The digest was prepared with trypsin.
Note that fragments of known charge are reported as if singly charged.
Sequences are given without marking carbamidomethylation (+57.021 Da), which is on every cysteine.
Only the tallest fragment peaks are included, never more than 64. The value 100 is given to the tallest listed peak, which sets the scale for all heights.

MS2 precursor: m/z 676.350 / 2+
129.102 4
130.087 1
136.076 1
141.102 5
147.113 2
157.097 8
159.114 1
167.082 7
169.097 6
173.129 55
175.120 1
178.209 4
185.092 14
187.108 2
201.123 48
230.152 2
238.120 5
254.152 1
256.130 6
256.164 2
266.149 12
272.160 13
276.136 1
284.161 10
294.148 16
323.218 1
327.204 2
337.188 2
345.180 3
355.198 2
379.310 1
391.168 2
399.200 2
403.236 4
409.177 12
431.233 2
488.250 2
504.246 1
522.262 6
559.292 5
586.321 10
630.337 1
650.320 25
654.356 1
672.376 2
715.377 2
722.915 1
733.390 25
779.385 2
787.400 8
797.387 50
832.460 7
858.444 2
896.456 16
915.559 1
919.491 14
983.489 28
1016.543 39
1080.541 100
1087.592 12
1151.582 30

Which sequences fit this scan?
SIAPSVFGAIDM[Oxidation]K
Conf.: 99%

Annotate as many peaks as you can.
129.102 = y1-H2O | 130.087 = y1-NH3 | 141.102 = int. AP-CO | 147.113 = y1 | 157.097 = int. PS-CO | 159.114 = int. SV-CO | 167.082 = int. PS-H2O | 169.097 = int. AP | 173.129 = a2 | 185.092 = int. PS | 187.108 = int. SV | 201.123 = b2 | 230.152 = y2-CH4SO | 238.120 = int. APS-H2O | 254.152 = b3-H2O | 256.130 = int. APS | 266.149 = int. PSV-H2O | 272.160 = b3 | 276.136 = y2-H2O | 284.161 = int. PSV | 294.148 = y2 | 345.180 = y3-CH4SO | 355.198 = int. APSV | 391.168 = y3-H2O | 399.200 = y7²⁺ | 409.177 = y3 | 488.250 = int. PSVFG | 504.246 = y4-H2O | 522.262 = y4 | 559.292 = int. PSVFGA | 586.321 = y6-CH4SO | 650.320 = y6 | 733.390 = y7-CH4SO | 797.387 = y7 | 832.460 = y8-CH4SO | 896.456 = y8 | 919.491 = y9-CH4SO | 983.489 = y9 | 1016.543 = y10-CH4SO | 1080.541 = y10 | 1151.582 = y11

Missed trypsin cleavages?
Missed sites: 0.

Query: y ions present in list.
y1, y2, y3, y4, y6, y7, y8, y9, y10 and y11.